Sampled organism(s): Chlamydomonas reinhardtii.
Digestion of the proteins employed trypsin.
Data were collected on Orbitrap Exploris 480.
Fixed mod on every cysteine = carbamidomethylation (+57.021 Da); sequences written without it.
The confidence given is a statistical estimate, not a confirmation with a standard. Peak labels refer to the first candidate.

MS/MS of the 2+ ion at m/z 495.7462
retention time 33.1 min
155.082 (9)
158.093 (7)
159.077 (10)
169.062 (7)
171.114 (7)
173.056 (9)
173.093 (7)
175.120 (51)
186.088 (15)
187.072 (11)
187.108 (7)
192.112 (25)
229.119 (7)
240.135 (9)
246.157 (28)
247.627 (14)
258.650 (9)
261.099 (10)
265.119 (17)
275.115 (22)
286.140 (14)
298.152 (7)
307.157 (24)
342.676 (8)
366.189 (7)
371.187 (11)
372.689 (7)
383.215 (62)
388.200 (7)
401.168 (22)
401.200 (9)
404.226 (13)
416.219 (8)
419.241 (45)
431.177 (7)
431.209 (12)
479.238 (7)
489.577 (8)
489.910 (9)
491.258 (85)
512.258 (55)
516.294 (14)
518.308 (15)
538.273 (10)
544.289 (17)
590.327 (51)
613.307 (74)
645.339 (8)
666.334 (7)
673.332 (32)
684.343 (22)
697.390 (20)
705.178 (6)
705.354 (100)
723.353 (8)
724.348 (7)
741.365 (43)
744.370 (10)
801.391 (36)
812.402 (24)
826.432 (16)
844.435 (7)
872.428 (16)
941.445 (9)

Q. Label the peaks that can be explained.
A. 175.120: y1+ | 404.226: y4+ | 491.258: y5+ | 590.327: y6+ | 705.354: y7+ | 173.056: b2+ | 286.140: b3+ | 401.168: b4+ | 158.093: y1-NH3+

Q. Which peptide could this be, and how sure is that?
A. DGLDVSAASR [very high]

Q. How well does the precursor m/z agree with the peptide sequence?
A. m/z (calc) = 495.7462; error = +0.1 ppm.

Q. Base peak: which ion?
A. m/z 705.354 corresponds to y7+, i.e. the last 7 residues (DVSAASR), charge 1+.

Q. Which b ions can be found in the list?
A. b2, b3 and b4.

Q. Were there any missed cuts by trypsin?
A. Missed sites: 0.